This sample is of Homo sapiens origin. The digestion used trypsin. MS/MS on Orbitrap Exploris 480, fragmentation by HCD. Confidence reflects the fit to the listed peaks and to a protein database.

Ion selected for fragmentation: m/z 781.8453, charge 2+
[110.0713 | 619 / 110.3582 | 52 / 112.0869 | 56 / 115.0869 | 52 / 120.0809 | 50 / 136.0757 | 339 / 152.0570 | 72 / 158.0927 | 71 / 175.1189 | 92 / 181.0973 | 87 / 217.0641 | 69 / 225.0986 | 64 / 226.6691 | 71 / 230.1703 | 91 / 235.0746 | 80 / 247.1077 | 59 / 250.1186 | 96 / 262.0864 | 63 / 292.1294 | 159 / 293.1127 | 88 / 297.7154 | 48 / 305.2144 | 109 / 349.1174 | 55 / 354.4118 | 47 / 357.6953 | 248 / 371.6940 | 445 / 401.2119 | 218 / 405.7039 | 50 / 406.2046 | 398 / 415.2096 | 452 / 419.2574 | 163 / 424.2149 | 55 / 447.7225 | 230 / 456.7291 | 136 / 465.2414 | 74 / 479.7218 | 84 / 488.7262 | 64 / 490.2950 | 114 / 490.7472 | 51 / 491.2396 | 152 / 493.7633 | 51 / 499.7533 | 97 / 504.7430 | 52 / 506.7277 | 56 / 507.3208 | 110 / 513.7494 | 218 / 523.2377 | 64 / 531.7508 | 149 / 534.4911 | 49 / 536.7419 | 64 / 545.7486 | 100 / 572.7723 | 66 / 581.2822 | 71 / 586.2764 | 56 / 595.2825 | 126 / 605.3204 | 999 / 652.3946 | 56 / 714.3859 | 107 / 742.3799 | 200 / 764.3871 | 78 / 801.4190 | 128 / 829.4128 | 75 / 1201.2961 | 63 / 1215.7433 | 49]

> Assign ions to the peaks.
419.2574 is b1+ +(tmtpro)-N, 490.2950 is b2+ +A, 605.3204 is b3+ +D, 742.3799 is b4+ +H, 829.4128 is b5+ +S, 415.2096 is b5++, 488.7262 is b6++ +M(ox), 545.7486 is b7++ +N, 292.1294 is y2-H2O+, 293.1127 is y2-NH3+, 406.2046 is b5-H2O++, 479.7218 is b6-H2O++, 536.7419 is b7-H2O++, 714.3859 is a4+, 801.4190 is a5+, 217.0641 is internal-SM(ox)-H2O, 225.0986 is internal-HS, 235.0746 is internal-SM(ox), 262.0864 is internal-M(ox)N, 349.1174 is internal-SM(ox)N, 110.0713 is imm H, 136.0757 is imm Y, 305.2144 is intact tag

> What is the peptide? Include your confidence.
{"(tmtpro)-NADHSM(ox)NYQY": "secure, 99%"}

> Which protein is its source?
Interleukin enhancer-binding factor 3 (ILF3, Q12906), residues 884 to 893.

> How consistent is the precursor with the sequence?
Calculation gives m/z 781.8469, hence an error of -2.0 ppm.

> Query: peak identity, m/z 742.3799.
The m/z 742.3799 peak is b4+, meaning the first 4 residues (NADH), charge 1+.